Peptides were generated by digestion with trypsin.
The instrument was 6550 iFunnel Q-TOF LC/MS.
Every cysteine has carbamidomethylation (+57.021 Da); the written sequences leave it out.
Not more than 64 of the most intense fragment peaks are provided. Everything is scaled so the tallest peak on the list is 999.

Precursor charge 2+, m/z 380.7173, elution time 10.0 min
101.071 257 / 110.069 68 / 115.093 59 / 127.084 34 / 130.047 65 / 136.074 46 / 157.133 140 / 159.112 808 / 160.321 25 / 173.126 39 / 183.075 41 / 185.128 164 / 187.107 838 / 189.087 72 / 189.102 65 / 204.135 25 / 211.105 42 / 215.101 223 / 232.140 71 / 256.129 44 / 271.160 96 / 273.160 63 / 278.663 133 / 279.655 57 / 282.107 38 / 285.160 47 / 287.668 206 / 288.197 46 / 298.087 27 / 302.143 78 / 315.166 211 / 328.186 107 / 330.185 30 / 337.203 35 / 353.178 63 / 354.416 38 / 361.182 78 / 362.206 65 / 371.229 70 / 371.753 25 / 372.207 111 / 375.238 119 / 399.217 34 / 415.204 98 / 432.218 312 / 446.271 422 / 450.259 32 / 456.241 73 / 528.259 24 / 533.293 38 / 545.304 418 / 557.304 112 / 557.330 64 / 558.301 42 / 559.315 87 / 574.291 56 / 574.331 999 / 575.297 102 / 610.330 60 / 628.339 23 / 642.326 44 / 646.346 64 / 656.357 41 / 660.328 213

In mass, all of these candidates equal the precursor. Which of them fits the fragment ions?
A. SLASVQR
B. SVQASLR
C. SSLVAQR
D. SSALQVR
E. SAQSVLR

The answer is B, SVQASLR. Matches (b and y ions) = 1 for A, 7 for B, 1 for C, 1 for D and 1 for E.

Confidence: 85%
What each peak is: 101.071 Imm-Q, 159.112 a2, 187.107 b2, 278.663 y5-H2O++, 287.668 y5++, 315.166 b3, 337.203 y6++, 372.207 parent-NH3++, 375.238 y3, 446.271 y4, 557.304 y5-NH3, 574.331 y5